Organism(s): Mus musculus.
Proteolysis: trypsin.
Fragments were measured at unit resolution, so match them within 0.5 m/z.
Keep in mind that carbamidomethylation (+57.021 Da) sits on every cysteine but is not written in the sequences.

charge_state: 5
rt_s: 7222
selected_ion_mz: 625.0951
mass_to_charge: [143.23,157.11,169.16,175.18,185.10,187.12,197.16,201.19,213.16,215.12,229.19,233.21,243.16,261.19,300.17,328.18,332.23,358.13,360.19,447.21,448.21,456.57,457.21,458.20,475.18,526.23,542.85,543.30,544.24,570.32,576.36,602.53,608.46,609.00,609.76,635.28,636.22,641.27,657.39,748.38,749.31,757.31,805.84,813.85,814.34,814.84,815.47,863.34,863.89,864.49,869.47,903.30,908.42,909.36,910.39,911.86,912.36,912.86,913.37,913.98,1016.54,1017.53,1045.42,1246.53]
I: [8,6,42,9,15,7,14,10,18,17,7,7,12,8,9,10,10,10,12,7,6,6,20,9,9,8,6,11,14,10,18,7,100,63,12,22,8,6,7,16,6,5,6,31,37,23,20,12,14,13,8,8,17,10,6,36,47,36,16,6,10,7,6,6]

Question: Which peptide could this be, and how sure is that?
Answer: VDLEISPDFLAVPVGGHENSHCICGNER - 99%

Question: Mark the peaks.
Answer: y16+++ = 608.46; y16++ = 912.36; y14++ = 813.85; y5 = 635.28; b4 = 457.21; b2 = 215.12; y7 = 908.42; y6 = 748.38; b2-H2O = 197.16; y15++ = 863.34; y14+++ = 543.30; b9 = 1016.54; b3 = 328.18; y7 iso1 = 909.36; b5 = 570.32; y1 = 175.18; a3 = 300.17; y4 = 475.18; b8 = 869.47; y5 iso1 = 636.22; b9 iso1 = 1017.53; b6 = 657.39; a2 = 187.12; y6 iso1 = 749.31; y8 = 1045.42; y10 = 1246.53; y1-H2O = 157.11

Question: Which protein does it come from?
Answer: Pregnancy zone protein (Pzp, Q61838), residues 838 to 865.

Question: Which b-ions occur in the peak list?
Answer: b2, b3, b4, b5, b6, b8 and b9.